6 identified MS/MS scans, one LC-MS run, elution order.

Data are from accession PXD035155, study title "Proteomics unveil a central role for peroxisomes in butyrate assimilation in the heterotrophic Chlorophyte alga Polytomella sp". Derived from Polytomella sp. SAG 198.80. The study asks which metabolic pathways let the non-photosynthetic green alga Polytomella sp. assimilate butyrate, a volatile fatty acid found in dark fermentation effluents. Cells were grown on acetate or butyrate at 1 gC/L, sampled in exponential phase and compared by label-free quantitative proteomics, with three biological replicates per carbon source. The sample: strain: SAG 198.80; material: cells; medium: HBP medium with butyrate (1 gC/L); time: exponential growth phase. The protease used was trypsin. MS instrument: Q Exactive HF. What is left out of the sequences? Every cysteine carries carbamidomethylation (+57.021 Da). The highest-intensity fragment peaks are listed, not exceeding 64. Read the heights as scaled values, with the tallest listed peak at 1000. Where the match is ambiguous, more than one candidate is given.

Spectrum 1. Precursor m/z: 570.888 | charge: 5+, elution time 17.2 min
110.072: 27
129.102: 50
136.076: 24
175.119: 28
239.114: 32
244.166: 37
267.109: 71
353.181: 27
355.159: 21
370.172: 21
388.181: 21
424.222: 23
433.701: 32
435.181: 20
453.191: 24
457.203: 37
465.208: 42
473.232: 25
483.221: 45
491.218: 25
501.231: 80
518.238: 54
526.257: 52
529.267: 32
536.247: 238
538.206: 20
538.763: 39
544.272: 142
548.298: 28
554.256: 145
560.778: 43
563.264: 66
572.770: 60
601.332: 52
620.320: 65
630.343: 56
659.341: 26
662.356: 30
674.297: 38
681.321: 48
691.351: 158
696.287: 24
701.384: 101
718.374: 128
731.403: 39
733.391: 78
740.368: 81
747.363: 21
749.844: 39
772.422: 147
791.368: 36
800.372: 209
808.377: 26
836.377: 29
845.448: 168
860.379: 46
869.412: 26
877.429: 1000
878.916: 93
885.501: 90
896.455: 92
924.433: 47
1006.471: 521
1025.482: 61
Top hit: YKPTHVLNAAGVTGRPNVDWCETHK
Estimated confidence: 0.90
Calculated mass: 2849.4031 Da
Intensity explained: 22%
Protein match: RmlD-like substrate binding domain-containing protein (PPAR00522_LOCUS10480, A0A7S0YFU6)
Assignments: 1006.471 = y18^2+ | 800.372 = y13^2+ | 896.455 = y24^3+ | 129.102 = y1-H2O | 860.379 = y6 | 749.844 = y12^2+ | 674.297 = y5 | 791.368 = y13-H2O^2+ | 548.298 = b10^2+ | 110.072 = imm. H | 869.412 = y15-H2O^2+ | 473.232 = b4-NH3 | 136.076 = imm. Y

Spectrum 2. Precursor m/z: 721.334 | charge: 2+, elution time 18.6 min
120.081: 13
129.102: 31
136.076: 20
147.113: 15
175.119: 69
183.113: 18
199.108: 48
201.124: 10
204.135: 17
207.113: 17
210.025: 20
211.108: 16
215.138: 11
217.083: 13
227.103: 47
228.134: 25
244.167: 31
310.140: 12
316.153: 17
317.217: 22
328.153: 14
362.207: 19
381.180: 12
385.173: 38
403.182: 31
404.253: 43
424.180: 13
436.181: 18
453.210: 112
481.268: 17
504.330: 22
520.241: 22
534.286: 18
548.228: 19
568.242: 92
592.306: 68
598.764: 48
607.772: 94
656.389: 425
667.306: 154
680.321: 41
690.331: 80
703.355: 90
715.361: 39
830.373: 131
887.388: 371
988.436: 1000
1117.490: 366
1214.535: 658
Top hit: LNPETGYVDYDR
Estimated confidence: 0.99
Calculated mass: 1440.6521 Da
Intensity explained: 74%
Assignments: 988.436 = y8 | 1214.535 = y10 | 887.388 = y7 | 1117.490 = y9 | 667.306 = y5 | 830.373 = y6 | 453.210 = y3 | 607.772 = y10^2+ | 568.242 = y4 | 175.119 = y1 | 199.108 = internal-PE-CO | 598.764 = y10-H2O^2+ | 227.103 = internal-PE | 385.173 = internal-PETG | 228.134 = b2 | 136.076 = imm. Y | 436.181 = y3-NH3 | 211.108 = b2-NH3 | 328.153 = internal-PET | 310.140 = internal-PET-H2O

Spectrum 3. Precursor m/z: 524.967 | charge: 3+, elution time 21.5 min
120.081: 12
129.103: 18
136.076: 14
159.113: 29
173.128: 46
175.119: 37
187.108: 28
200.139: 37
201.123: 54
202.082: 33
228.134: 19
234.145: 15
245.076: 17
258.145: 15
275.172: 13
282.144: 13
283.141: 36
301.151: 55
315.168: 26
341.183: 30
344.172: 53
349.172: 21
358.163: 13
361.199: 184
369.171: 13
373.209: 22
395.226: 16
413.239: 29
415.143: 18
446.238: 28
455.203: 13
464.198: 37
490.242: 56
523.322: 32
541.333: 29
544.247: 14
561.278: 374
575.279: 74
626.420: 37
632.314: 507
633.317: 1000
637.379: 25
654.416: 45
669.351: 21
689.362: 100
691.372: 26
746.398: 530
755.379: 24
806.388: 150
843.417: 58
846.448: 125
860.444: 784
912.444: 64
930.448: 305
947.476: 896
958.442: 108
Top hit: KLPTTLIDESTVQK
Estimated confidence: 0.90
Calculated mass: 1571.8770 Da
Intensity explained: 5%
Protein match: Proteasome subunit alpha type (PPAR00522_LOCUS8797, A0A7S0UYQ3)
Assignments: 806.388 = y7 | 654.416 = b6 | 626.420 = a6 | 523.322 = b5-H2O | 541.333 = b5 | 129.103 = y1-H2O | 258.145 = y2-NH3 | 275.172 = y2

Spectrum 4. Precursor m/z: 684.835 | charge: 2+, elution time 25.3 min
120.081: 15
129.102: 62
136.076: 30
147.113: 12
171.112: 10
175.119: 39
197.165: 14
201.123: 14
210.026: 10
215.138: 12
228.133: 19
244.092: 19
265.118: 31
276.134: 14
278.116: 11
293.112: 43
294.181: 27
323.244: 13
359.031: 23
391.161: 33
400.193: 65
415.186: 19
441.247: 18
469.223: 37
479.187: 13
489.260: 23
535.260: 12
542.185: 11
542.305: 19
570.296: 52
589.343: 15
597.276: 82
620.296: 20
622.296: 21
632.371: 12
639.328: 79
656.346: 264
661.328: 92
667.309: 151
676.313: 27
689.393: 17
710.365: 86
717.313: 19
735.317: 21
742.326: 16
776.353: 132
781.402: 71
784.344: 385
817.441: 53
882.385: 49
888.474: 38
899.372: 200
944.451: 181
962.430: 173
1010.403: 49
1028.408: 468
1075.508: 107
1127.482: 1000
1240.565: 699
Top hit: KLVEDWEYMR
Estimated confidence: 0.99
Calculated mass: 1367.6544 Da
Intensity explained: 57%
Protein match: V-type proton ATPase subunit (PPAR00522_LOCUS22465, A0A7S0VQI3)
Assignments: 1127.482 = y8 | 1240.565 = y9 | 1028.408 = y7 | 784.344 = y5 | 899.372 = y6 | 1010.403 = y7-H2O | 293.112 = internal-EY | 175.119 = y1 | 469.223 = y3 | 265.118 = internal-EY-CO | 136.076 = imm. Y | 323.244 = b3-H2O

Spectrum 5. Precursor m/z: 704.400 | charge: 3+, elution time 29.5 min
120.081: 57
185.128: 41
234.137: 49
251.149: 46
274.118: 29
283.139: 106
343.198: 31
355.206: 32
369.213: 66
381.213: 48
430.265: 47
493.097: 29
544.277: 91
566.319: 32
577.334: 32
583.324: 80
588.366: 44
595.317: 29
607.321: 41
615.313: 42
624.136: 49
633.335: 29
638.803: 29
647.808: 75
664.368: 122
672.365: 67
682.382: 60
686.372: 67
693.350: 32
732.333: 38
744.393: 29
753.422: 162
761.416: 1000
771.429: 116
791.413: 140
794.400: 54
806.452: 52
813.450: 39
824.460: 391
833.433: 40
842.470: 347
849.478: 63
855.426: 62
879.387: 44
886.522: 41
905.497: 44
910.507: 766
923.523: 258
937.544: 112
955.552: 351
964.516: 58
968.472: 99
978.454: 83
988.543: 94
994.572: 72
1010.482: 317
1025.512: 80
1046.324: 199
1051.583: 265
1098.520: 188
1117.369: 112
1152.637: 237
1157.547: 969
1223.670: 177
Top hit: KSAALNSVAIPANIPPSYVAK
Estimated confidence: 0.90
Calculated mass: 2110.1786 Da
Intensity explained: 36%
Protein match: GST N-terminal domain-containing protein (PPAR00522_LOCUS17437, A0A7S0VEM9)
Assignments: 761.416 = y7 | 824.460 = b9-H2O | 955.552 = b10 | 842.470 = b9 | 753.422 = b8-H2O | 664.368 = y6 | 771.429 = b8 | 937.544 = b10-H2O | 283.139 = internal-PAN | 988.543 = y9 | 544.277 = internal-PPSYV | 672.365 = b7 | 381.213 = y7^2+ | 615.313 = internal-PPSYVA | 343.198 = internal-SAAL | 744.393 = y7-NH3

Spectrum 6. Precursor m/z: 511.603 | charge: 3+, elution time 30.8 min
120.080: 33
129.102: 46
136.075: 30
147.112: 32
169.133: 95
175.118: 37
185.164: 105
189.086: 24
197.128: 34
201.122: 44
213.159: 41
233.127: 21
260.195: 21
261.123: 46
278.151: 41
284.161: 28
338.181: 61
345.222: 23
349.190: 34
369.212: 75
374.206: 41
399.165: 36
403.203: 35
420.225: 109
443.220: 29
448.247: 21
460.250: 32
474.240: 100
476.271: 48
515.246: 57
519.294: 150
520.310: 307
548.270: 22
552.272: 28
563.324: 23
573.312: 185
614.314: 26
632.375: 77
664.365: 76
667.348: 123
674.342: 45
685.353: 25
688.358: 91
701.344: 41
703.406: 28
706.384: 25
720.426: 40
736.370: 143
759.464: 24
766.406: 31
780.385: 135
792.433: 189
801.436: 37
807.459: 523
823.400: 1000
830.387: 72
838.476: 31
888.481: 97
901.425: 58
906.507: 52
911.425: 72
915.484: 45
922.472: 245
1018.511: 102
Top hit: DTGLKGEEAIVAAMK
Estimated confidence: 0.99
Calculated mass: 1531.7916 Da
Intensity explained: 16%
Protein match: Cyclic nucleotide-binding domain-containing protein (PPAR00522_LOCUS985, A0A7S0YDM1)
Assignments: 519.294 = y5 | 420.225 = y4 | 1018.511 = y10 | 632.375 = y6 | 830.387 = b8 | 901.425 = b9 | 261.123 = y2-NH3 | 129.102 = y1-H2O | 701.344 = b7 | 278.151 = y2 | 403.203 = y4-NH3 | 349.190 = y3 | 147.112 = y1 | 703.406 = y7 | 189.086 = a2